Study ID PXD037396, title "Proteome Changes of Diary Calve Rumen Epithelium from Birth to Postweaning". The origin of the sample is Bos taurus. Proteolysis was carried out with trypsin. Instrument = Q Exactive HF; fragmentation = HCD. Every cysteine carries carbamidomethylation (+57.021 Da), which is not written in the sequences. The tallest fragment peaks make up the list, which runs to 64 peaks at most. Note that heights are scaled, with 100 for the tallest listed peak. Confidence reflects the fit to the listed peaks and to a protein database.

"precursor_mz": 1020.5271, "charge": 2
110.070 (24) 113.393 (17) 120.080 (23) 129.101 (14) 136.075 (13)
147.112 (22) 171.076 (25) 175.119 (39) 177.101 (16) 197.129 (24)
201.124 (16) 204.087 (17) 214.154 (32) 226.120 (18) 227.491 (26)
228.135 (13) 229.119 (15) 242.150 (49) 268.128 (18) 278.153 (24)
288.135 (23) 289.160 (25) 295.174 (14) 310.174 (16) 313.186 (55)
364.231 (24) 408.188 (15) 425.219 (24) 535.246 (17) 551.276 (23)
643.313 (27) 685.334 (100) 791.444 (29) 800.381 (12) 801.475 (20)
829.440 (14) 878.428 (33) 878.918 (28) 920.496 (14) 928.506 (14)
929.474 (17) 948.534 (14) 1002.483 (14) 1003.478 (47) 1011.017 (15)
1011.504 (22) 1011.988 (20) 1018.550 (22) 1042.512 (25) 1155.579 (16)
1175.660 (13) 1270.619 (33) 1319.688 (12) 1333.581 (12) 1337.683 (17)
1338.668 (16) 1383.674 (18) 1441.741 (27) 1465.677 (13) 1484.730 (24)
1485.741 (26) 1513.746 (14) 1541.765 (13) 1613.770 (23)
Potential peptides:
- QLALETIDINKDPYFMK selected as M+1	fairly high, 90%
PTMs: none
Chemical formula: C93H147N21O28S
Calculated monoisotopic mass: 2038.0445 Da
Explained intensity: 42%
Bonds covered: 12 of 16
Neutral mass: 2039.040 Da (M+1 peak)
Order not shown by the fragments: Q1-L2, N10-D12, P13-Y14
Peak labels:
m/z 120.08: F immonium
m/z 129.10: y1-H2O
m/z 136.08: Y immonium
m/z 147.11: y1
m/z 214.15: a2
m/z 242.15: b2
m/z 278.15: y2
m/z 295.17: b3-H2O
m/z 313.19: b3
m/z 408.19: y3-NH3
m/z 425.22: y3
m/z 685.33: y5
m/z 1011.02: precursor-H2O++
m/z 1011.50: precursor-NH3++
m/z 1042.51: y8
m/z 1155.58: y9
m/z 1270.62: y10
m/z 1337.68: b12-NH3
m/z 1383.67: y11
m/z 1484.73: y12
m/z 1485.74: y12 isotope
m/z 1613.77: y13